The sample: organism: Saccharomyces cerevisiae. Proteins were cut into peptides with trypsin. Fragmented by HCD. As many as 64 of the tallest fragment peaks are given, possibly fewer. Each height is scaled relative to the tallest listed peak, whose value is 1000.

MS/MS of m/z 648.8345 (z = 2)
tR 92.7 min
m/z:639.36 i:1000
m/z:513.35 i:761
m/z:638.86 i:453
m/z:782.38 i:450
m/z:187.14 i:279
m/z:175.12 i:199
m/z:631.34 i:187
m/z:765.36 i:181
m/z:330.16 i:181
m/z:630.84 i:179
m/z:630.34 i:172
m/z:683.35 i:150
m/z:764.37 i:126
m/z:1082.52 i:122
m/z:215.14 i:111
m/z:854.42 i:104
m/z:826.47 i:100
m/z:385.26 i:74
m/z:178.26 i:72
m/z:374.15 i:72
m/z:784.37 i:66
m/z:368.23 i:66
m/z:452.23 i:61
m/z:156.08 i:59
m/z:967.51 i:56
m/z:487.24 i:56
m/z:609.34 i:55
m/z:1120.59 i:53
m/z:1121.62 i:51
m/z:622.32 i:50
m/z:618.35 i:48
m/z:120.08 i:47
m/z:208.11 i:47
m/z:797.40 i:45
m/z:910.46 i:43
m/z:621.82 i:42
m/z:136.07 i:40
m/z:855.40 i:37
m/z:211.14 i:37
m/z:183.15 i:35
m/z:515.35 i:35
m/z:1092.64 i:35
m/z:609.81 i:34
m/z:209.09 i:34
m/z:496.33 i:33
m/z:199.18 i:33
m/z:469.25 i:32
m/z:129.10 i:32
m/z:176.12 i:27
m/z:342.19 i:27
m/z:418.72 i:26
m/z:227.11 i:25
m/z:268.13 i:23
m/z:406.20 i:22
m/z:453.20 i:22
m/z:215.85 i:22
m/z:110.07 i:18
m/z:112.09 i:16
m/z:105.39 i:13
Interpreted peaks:
m/z 156.08: y1
m/z 374.15: y3
m/z 487.24: y4
m/z 683.35: y6
m/z 342.19: y6^2
m/z 797.40: y7
m/z 854.42: y8
m/z 967.51: y9
m/z 1082.52: y10
m/z 215.14: b2
m/z 330.16: b3
m/z 418.72: y8-H2O^2
m/z 187.14: a2
m/z 110.07: imm H
First choice: TLDLGNPVLSMH - 0.99
PTMs: none | Monoisotopic mass: 1295.6544 Da | Precursor mass error: +0.1 ppm | Bonds covered: 8 of 11 | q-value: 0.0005 | Specificity: one end was not made by the enzyme | Stretches of unproven order: T1-L2, P7-V8, S10-M11